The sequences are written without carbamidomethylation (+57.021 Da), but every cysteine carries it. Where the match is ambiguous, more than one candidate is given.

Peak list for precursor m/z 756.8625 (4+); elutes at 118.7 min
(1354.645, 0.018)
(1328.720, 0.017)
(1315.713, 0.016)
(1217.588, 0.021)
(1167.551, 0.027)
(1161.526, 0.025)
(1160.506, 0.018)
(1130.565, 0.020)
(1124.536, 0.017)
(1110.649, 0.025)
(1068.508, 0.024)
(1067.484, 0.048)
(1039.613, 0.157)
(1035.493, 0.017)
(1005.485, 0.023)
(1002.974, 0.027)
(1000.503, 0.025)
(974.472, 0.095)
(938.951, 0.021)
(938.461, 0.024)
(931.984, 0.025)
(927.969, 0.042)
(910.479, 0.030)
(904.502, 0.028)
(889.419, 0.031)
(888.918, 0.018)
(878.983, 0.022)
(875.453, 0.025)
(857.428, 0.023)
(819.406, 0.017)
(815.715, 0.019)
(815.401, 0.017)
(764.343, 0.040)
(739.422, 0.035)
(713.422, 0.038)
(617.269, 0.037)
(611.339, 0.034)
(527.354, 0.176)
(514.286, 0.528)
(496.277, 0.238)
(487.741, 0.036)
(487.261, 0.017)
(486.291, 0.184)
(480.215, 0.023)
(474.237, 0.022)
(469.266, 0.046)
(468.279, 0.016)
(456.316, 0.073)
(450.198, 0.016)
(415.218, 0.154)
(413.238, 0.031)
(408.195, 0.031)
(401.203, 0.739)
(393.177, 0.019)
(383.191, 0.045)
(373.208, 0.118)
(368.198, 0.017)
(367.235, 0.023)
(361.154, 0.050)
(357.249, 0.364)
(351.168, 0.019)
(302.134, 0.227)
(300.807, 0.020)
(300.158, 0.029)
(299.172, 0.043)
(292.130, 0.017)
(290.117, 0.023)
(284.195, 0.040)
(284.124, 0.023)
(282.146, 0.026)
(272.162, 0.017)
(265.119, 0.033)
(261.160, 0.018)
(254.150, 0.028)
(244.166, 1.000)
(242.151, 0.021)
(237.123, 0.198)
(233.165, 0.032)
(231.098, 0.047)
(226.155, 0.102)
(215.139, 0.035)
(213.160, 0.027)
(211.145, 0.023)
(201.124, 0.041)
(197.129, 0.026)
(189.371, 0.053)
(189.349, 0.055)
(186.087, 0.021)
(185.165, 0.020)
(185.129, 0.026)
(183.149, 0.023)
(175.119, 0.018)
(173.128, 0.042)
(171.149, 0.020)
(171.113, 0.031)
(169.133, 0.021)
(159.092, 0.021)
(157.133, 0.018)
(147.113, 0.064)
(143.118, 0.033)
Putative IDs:
#1 TYQGLQSLEEVCVYHSGVPIFHEGM(ox)K [fairly confident, 90%]
Modifications: oxidation on M25
Elemental formula: C134H202N34O42S2
Error: +1.7 ppm
Intensity explained: 13%
Bonds covered: 17 of 25
Protein: Cysteine and histidine-rich domain-containing protein 1 (Chordc1, D4A4T9)
Location: 165-190
Organism: Rattus norvegicus
Labelled peaks:
- 237.123: a_2
- 974.472: y_8
- 147.113: y_1
- 1067.484: y_18^2+
- 764.343: y_6
- 617.269: y_5
- 487.741: y_8^2+
- 265.119: b_2
- 889.419: y_15^2+ M+1
- 910.479: y_8-CH4SO
- 1002.974: y_17^2+
- 1167.551: y_20^2+
- 938.461: y_16^2+
- 480.215: y_4
- 1217.588: y_11
- 1130.565: y_10
- 351.168: y_3
- 393.177: b_3
- 888.918: y_15^2+
- 1354.645: y_12
- 1035.493: y_18-CH4SO^2+
- 450.198: b_4

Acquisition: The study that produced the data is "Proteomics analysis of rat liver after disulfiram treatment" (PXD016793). Taxonomy: Rattus norvegicus. Conditions of this sample: strain: Sprague-Dawley; material: liver; treatment: none (standard diet alone); dose: 0 mg/kg body weight; medium: standard diet; time: 12 weeks. The proteins were cleaved with trypsin. Fragmentation by HCD; spectra measured on Q Exactive.